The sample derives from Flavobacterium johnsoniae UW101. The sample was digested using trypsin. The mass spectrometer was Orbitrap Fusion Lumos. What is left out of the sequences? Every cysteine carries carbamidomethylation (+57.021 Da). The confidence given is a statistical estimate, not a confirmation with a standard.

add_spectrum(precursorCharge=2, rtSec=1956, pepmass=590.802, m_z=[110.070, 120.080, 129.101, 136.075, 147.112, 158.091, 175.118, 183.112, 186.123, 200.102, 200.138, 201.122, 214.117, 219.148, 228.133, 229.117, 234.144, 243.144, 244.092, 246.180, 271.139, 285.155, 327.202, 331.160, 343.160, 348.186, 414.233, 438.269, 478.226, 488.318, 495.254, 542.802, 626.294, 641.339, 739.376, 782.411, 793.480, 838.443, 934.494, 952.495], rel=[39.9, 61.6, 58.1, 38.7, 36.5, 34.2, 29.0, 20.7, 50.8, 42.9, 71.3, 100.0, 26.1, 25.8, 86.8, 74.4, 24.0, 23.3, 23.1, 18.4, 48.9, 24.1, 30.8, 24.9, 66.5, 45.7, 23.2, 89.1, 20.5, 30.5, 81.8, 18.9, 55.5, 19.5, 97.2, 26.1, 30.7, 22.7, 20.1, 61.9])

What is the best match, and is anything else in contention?
- VENVLMFNSK [0.99]

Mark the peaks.
120.08 -> immonium F | 129.10 -> y1-H2O | 147.11 -> y1 | 186.12 -> int. NV-CO | 201.12 -> a2 | 214.12 -> int. NV | 229.12 -> b2 | 234.14 -> y2 | 244.09 -> int. EN | 327.20 -> int. NVL | 331.16 -> y3-NH3 | 343.16 -> b3 | 348.19 -> y3 | 478.23 -> y4-NH3 | 495.25 -> y4 | 626.29 -> y5 | 739.38 -> y6 | 838.44 -> y7 | 952.50 -> y8

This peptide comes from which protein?
Malate dehydrogenase (Oxaloacetate-decarboxylating) (NADP(+))., Phosphate acetyltransferase (Fjoh_1651, A5FJD9), residues 214 to 223.

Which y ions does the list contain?
y1, y2, y3, y4, y5, y6, y7 and y8.